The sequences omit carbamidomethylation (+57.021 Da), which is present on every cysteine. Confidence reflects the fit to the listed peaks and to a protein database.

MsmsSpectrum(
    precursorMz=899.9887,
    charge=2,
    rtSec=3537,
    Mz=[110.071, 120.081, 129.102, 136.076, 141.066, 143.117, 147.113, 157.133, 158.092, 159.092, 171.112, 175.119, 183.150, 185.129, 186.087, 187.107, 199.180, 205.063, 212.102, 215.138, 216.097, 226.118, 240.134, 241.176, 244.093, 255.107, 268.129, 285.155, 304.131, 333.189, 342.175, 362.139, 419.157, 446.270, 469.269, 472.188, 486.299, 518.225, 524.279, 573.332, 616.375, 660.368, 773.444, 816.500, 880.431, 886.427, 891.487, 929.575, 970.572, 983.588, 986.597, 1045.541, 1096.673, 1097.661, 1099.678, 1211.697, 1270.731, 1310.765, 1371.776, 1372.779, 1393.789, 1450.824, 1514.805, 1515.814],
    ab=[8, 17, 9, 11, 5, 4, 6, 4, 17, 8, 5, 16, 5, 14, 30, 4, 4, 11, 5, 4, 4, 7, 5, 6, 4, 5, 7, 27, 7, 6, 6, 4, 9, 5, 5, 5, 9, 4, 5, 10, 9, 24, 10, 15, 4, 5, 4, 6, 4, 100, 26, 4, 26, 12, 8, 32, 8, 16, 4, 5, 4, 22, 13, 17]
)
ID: NAVGM(+15.99)VDLPLLSSPTLR
Confidence: confident
Mods: oxidation on M5 | Precursor mass error: -1.7 ppm | Share of listed intensity explained: 63% | Bonds covered: 12 of 16 | Observed mass: 1797.963 Da | Order not shown by the fragments: N1-A2, P9-L10, P14-L16
Peak identities: 143.117 -> internal AV-28, 158.092 -> a2, 171.112 -> internal AV, 175.119 -> y1, 186.087 -> b2, 205.063 -> internal GM(+15.99), 215.138 -> internal TL, 268.129 -> b3-17, 285.155 -> b3, 304.131 -> internal VGM(+15.99), 342.175 -> b4, 362.139 -> internal M(+15.99)VD, 419.157 -> internal GM(+15.99)VD, 469.269 -> y4-17, 472.188 -> b5-17, 486.299 -> y4, 524.279 -> b6-64, 573.332 -> y5, 660.368 -> y6, 773.444 -> y7, 891.487 -> prec-17^2, 983.588 -> y9, 1096.673 -> y10, 1211.697 -> y11, 1310.765 -> y12, 1450.824 -> y14-64, 1514.805 -> y14, 1515.814 -> y14 iso1

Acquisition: The digestion used trypsin. Fragmentation: HCD; instrument: Q Exactive.